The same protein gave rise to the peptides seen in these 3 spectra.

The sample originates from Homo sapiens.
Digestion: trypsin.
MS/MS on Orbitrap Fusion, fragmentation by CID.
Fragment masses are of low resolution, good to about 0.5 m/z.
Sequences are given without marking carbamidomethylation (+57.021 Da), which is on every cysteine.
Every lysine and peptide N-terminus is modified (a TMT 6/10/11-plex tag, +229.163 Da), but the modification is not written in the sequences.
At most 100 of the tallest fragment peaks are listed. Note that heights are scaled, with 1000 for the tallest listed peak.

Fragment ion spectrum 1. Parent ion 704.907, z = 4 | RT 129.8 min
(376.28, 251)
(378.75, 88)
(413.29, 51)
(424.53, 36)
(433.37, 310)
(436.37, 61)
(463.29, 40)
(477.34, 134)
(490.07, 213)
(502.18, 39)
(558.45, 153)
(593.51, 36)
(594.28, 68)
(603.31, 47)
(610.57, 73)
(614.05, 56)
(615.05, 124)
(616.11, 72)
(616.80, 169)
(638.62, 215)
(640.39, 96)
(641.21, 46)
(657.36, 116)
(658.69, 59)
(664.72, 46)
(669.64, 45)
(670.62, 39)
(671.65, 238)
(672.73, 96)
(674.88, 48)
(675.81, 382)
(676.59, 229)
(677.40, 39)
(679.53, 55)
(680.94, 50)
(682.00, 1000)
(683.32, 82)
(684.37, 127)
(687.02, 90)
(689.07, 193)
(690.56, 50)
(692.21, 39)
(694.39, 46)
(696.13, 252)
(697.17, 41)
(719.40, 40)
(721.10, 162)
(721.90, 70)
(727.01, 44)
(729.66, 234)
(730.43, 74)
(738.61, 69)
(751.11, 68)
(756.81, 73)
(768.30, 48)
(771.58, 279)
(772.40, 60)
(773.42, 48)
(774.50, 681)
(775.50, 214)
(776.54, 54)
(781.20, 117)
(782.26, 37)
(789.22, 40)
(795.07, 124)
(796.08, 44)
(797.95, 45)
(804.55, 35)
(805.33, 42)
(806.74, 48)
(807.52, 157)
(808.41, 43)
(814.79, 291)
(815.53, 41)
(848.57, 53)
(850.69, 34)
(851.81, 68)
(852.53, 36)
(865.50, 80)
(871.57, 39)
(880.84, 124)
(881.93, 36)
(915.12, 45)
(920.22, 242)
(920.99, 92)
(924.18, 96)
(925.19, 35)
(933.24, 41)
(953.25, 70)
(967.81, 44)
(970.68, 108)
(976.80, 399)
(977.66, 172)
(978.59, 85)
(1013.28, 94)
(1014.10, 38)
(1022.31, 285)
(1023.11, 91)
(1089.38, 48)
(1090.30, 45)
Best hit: VTTGSVPVSM(ox)ATVIIHIPQYTK
Certainty: very high
Peak labels: 376.28: y1, 433.37: y5^2, 477.34: y2, 490.07: y6^2, 558.45: y7^2, 615.05: y8^2, 638.62: b11^2, 640.39: y3, 641.21: y3 isotope, 657.36: b5-18, 671.65: y9^2, 682.00: y16^3, 689.07: b12^2, 721.10: y10^2, 729.66: b13-18^2, 771.58: y11^2, 774.50: b6, 775.50: b6 isotope, 795.07: b14^2, 865.50: y5, 871.57: b7, 880.84: y13^2, 920.22: b16^2, 924.18: y14^2, 970.68: b8, 976.80: b17^2, 1022.31: y16^2

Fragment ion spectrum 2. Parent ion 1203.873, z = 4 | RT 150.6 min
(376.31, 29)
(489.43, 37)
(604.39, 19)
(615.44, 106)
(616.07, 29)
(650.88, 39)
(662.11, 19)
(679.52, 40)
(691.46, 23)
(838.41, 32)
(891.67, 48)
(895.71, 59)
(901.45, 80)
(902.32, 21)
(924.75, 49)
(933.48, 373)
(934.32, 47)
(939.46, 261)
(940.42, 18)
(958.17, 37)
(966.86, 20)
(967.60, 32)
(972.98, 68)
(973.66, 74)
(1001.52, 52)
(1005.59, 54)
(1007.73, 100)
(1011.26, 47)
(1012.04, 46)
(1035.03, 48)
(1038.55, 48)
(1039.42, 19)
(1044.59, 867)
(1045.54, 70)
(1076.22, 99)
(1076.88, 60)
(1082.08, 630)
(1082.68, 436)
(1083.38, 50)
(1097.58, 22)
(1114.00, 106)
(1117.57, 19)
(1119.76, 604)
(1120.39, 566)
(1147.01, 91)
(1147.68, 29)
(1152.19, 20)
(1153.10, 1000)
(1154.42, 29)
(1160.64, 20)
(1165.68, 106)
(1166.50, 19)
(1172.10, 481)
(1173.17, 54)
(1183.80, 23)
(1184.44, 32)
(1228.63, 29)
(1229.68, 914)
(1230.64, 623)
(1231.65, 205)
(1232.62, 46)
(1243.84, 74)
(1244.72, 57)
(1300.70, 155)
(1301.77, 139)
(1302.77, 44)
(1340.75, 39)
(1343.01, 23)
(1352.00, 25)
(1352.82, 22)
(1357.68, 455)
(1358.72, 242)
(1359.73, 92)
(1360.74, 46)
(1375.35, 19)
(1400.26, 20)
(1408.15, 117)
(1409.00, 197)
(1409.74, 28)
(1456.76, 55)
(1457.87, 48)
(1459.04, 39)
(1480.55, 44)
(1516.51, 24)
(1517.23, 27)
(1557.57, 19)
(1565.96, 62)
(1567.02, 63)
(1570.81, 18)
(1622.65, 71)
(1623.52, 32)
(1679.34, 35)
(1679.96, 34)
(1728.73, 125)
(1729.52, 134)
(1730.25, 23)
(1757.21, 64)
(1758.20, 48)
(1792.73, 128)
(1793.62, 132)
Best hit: GDQIGSYFGSVLCSVDVDKDTITDVLLVGAPMYM(ox)SDLK
Certainty: high
Peak labels: 376.31: y1, 489.43: y2, 604.39: y3, 615.44: y8^2 or a4, 650.88: y9^2, 679.52: y10^2, 691.46: y4, 838.41: y5, 933.48: b7-17, 934.32: b7-17 isotope, 1001.52: y6, 1007.73: b17^2, 1097.58: b8, 1229.68: y8, 1230.64: y8 isotope, 1243.84: b19^2, 1300.70: y9, 1301.77: y9 isotope, 1340.75: b11, 1352.00: b21^2, 1357.68: y10, 1358.72: y10 isotope, 1400.26: y21^2, 1408.15: b22^2, 1456.76: y11, 1457.87: y11 isotope, 1516.51: b24^2, 1565.96: b25^2, 1622.65: b26^2, 1728.73: b28^2, 1757.21: b29^2, 1792.73: b30^2

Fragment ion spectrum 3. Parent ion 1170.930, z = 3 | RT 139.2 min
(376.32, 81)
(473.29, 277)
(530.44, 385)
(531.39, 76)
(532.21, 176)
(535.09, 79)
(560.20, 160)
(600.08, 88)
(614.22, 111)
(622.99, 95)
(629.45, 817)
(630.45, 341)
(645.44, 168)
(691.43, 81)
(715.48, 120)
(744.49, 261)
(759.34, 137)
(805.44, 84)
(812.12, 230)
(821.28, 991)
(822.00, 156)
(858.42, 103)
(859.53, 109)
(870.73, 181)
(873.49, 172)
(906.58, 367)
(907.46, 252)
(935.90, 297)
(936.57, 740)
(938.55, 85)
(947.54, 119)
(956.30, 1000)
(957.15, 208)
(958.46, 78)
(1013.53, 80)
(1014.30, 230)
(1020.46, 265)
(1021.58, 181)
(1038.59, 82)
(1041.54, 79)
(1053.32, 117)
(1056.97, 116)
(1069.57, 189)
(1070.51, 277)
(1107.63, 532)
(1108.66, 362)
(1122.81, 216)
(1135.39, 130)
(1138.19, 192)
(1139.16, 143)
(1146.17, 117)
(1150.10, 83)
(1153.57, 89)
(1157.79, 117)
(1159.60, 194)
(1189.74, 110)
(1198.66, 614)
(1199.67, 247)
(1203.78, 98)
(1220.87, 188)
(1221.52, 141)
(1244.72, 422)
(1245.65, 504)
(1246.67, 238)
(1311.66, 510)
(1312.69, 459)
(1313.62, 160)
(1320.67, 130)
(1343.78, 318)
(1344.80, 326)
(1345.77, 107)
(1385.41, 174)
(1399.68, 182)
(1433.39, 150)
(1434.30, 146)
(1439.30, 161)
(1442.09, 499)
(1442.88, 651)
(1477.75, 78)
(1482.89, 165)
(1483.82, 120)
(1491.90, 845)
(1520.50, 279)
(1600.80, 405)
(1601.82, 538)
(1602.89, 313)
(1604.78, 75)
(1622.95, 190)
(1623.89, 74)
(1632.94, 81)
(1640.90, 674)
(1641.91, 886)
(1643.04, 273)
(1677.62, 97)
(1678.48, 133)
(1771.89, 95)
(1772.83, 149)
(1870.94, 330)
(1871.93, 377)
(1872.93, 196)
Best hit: STNINFYEISSDGNVPSIVHSFEDVGPK
Certainty: very high
Peak labels: 376.32: y1, 473.29: y2, 530.44: y3, 531.39: y3 isotope, 532.21: b3, 622.99: y9^2, 629.45: y4, 630.45: y4 isotope, 645.44: b4, 744.49: y5, 759.34: b5, 821.28: y13^2, 870.73: y14^2, 873.49: y6, 906.58: b6, 907.46: b6 isotope, 935.90: b15^2, 956.30: y16^2, 1013.53: y17^2, 1020.46: y7, 1021.58: y7 isotope, 1041.54: a7, 1056.97: y18^2, 1069.57: b7, 1107.63: y8, 1108.66: y8 isotope, 1198.66: b8, 1199.67: b8 isotope, 1221.52: y21^2, 1244.72: y9, 1311.66: b9, 1312.69: b9 isotope, 1343.78: y10, 1344.80: y10 isotope, 1442.09: b24^2, 1600.80: b12, 1622.95: y13-18, 1640.90: y13, 1771.89: b14, 1870.94: b15, 1871.93: b15 isotope

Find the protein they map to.
Integrin alpha-2 (ITGA2, P17301).

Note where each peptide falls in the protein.
GDQIGSYFGSVLCSVDVDKDTITDVLLVGAPMYMSDLK (484-521), STNINFYEISSDGNVPSIVHSFEDVGPK (943-970), VTTGSVPVSMATVIIHIPQYTK (977-998).

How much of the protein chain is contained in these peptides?
Residues covered: 88; residues in the protein: 1181; coverage: 7%.